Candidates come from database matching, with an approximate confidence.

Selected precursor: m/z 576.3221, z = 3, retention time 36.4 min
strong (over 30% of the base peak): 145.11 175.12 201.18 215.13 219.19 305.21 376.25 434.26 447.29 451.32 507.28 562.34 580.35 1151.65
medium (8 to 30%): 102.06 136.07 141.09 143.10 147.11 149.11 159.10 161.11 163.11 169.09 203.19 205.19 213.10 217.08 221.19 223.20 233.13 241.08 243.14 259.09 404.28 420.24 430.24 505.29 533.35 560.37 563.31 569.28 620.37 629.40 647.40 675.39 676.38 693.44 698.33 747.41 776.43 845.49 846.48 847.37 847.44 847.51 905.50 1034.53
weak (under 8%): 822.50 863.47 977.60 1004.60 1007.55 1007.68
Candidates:
* [iTRAQ8plex]-AALSEEELEK[iTRAQ8plex]	90%
PTMs: an iTRAQ 8-plex tag on the N-terminus and an iTRAQ 8-plex tag on K10
Theoretical neutral mass: 1725.9610 Da
Explained intensity: 29%
Protein match: Eukaryotic translation initiation factor 4 gamma 1 (EIF4G1, Q04637)
Position in protein: 1235-1244
Protein's organism: Homo sapiens
Neutral mass: 1725.944 Da
Stretches of unproven order: none
Peaks accounted for:
| m/z | ion |
|---|---|
| 451.32 | y1 |
| 580.35 | y2 |
| 693.44 | y3 |
| 822.50 | y4 |
| 376.25 | b1 |
| 447.29 | b2 |
| 560.37 | b3 |
| 647.40 | b4 |
| 776.43 | b5 |
| 905.50 | b6 |
| 1034.53 | b7 |
| 629.40 | b4-H2O |
| 102.06 | imm. E |

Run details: The specimen is from Homo sapiens. Sample conditions: strain: Calu-3; material: cells. The protease used was trypsin. Instrument | TripleTOF 5600.